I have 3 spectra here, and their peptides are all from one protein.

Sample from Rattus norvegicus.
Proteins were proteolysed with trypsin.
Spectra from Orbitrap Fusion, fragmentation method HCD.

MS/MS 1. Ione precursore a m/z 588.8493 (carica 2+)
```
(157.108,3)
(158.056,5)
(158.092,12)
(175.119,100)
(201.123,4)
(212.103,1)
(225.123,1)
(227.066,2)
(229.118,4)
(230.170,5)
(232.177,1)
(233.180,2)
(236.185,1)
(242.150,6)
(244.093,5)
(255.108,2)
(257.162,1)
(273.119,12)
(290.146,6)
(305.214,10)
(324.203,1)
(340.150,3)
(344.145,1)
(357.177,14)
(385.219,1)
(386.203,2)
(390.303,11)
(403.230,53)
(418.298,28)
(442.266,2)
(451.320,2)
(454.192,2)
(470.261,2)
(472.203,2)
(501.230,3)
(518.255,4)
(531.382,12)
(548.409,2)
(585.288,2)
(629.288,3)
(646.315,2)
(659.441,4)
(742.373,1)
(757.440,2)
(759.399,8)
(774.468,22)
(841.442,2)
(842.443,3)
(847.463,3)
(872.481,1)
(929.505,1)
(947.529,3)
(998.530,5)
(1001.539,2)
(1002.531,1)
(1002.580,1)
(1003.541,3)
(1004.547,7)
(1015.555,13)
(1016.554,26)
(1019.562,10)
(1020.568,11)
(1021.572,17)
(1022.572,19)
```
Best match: (tmtpro)-ILQDIDR, 0.99
Identified fragments:
175.119 y1
403.230 y3
418.298 b1
774.468 b4
357.177 internal-LQD
158.092 y1-NH3
531.382 b2
273.119 y2-NH3
390.303 a1
305.214 intact tag
759.399 y6
242.150 internal-LQ
290.146 y2
244.093 internal-QD
229.118 internal-DI
518.255 y4
201.123 internal-DI-CO
659.441 b3
157.108 y1-H2O
501.230 y4-NH3
629.288 y5-NH3
757.440 b4-NH3
386.203 y3-NH3
472.203 internal-QDID
646.315 y5
470.261 internal-LQDI
344.145 internal-DID
1002.580 b6
385.219 y3-H2O
742.373 y6-NH3

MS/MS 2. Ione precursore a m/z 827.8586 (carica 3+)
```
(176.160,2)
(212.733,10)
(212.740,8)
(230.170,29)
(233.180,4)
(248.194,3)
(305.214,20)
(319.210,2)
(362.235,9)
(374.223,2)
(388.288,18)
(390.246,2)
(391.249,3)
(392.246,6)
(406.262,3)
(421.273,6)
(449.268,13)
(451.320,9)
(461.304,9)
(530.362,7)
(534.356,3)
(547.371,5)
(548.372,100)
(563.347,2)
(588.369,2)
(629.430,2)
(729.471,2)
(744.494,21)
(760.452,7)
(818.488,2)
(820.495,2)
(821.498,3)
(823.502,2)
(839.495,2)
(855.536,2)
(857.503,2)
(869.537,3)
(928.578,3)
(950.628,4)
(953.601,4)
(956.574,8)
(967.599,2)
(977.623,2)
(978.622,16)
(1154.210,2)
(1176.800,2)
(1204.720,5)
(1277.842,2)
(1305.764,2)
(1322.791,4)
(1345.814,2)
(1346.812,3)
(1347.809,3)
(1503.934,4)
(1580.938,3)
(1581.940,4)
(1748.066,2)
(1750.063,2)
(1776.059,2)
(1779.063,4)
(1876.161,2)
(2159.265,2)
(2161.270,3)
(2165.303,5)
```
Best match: (tmtpro)-GSPK(tmtpro)PETK(tmtpro)PVPK(tmtpro), 0.99
Identified fragments:
548.372 y2
744.494 y4
305.214 intact tag
978.622 b4
449.268 b2
451.320 y1
362.235 b1
956.574 internal-PETK(tmtpro)PV
530.362 y2-H2O
760.452 internal-K(tmtpro)PET
421.273 a2
1204.720 b6
950.628 a4
1503.934 y8
869.537 b8 2+
534.356 internal-TK(tmtpro)
629.430 y3-H2O
1176.800 y5
1305.764 b7
967.599 b10 2+
1277.842 y6
857.503 internal-PK(tmtpro)PET

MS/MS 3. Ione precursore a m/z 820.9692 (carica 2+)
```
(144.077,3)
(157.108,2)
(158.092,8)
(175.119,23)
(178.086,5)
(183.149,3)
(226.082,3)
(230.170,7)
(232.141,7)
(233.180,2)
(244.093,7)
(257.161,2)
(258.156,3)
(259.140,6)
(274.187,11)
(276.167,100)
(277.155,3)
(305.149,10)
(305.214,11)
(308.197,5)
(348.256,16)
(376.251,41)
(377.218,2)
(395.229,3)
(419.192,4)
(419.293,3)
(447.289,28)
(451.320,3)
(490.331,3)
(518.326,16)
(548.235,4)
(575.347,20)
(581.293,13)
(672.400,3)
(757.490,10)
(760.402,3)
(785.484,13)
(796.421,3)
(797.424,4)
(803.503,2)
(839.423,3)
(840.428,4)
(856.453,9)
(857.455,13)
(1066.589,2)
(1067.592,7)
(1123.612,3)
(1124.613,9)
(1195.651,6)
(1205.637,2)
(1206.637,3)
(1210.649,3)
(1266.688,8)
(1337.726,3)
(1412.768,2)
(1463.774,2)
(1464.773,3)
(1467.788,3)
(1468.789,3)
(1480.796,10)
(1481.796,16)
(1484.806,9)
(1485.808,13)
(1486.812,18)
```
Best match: (tmtpro)-AAAGPLPPISADTR, 0.99
Identified fragments:
276.167 y2
376.251 b1
447.289 b2
175.119 y1
575.347 b4
518.326 b3
348.256 a1
581.293 internal-PPISAD
785.484 b6
305.214 intact tag
757.490 a6
856.453 y8
158.092 y1-NH3
259.140 y2-NH3
308.197 internal-PLP
490.331 a3
395.229 internal-PPIS
839.423 y8-NH3
419.293 a2
672.400 b5
1123.612 y11
258.156 y2-H2O
1066.589 y10
157.108 y1-H2O

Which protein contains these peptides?
Protein piccolo (Pclo, Q9JKS6).